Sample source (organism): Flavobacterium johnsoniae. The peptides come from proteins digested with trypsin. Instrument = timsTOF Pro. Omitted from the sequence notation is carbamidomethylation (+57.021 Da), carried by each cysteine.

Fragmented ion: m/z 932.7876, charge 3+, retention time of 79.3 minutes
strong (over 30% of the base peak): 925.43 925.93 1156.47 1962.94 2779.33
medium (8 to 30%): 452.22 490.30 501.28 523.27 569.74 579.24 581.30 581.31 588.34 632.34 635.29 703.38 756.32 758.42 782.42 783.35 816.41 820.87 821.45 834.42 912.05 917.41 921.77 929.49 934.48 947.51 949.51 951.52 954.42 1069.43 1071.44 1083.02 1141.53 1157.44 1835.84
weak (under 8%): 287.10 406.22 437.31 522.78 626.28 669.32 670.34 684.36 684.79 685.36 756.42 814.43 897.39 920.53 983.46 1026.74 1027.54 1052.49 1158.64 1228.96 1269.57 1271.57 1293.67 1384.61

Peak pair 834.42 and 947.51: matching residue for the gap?
The observed gap, 113.09, agrees with the residue mass of leucine or isoleucine (L/I), 113.08.

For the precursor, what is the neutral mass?
With 1.00728 as the proton mass, (m/z − 1.00728) × 3 = 2795.341 Da.

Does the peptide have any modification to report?
Yes. On the peptide: deamidation on N17.

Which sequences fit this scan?
FSIGINAMLPIQQNLSN[Deamidated]GNMEANYR
Estimated confidence: firm

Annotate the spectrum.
[(287.10, "int. N[Deamidated]GN"), (452.22, "y3"), (523.27, "y4"), (569.74, "y10-H2O++"), (581.31, "int. PIQQN"), (626.28, "y11-H2O++"), (632.34, "b6"), (635.29, "y11++"), (685.36, "b7-H2O"), (703.38, "b7"), (756.32, "y13++"), (783.35, "y6"), (816.41, "b8-H2O"), (834.42, "b8"), (897.39, "y7"), (925.43, "y16++"), (925.93, "y16++ isotope"), (929.49, "b9-H2O"), (947.51, "b9"), (954.42, "y8"), (1027.54, "b10-NH3"), (1069.43, "y9"), (1083.02, "y19++"), (1156.47, "y10"), (1269.57, "y11"), (1962.94, "y17")]

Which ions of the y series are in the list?
y3, y4, y6, y7, y8, y9, y10, y11, y13, y16, y17 and y19.

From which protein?
Transporter (SAMN05444388_102590, A0A1M5JLB0), residues 286 to 310.

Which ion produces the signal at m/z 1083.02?
m/z 1083.02 corresponds to y19++, i.e. the last 19 residues (AMLPIQQNLSNGNMEANYR), charge 2+.